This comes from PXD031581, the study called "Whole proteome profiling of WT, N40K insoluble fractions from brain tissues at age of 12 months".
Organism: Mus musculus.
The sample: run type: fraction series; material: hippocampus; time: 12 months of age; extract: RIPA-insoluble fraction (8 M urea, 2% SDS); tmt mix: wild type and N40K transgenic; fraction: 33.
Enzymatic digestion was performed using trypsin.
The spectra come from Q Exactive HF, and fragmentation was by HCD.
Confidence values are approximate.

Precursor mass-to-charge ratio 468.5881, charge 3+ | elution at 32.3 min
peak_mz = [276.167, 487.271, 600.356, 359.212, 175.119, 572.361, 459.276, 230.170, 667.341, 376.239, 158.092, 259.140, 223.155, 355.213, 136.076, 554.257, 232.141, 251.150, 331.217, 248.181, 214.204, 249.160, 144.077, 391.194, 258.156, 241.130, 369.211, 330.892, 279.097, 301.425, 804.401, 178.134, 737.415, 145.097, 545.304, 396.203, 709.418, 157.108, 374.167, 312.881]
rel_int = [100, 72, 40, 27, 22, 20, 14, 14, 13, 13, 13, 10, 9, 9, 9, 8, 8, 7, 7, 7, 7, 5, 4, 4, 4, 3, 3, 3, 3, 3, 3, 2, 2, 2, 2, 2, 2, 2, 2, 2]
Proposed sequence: (tmt)-EQLHLYDTR [99%]
Elemental formula: C59[13C]4H99N16[15N]O19 | Precursor error: +1.2 ppm | Explained intensity: 85% | Bond coverage: 8 of 8 | Protein: NF-kappa-B inhibitor-interacting Ras-like protein 1 (Nkiras1, Q8CEC5) | Position in protein: 55-63 | Measured neutral mass: 1402.742 Da | Order not shown by the fragments: none
Ion assignments:
m/z 136.076: Imm-Y
m/z 157.108: y1-H2O+
m/z 158.092: y1-NH3+
m/z 175.119: y1+
m/z 223.155: internal LH-CO
m/z 230.170: tag ion
m/z 251.150: internal LH
m/z 258.156: y2-H2O+
m/z 259.140: y2-NH3+
m/z 276.167: y2+
m/z 279.097: internal YD
m/z 331.217: a1+
m/z 359.212: b1+
m/z 369.211: b4++
m/z 374.167: y3-NH3+
m/z 391.194: y3+
m/z 459.276: a2+
m/z 487.271: b2+
m/z 554.257: y4+
m/z 572.361: a3+
m/z 600.356: b3+
m/z 667.341: y5+
m/z 709.418: a4+
m/z 737.415: b4+
m/z 804.401: y6+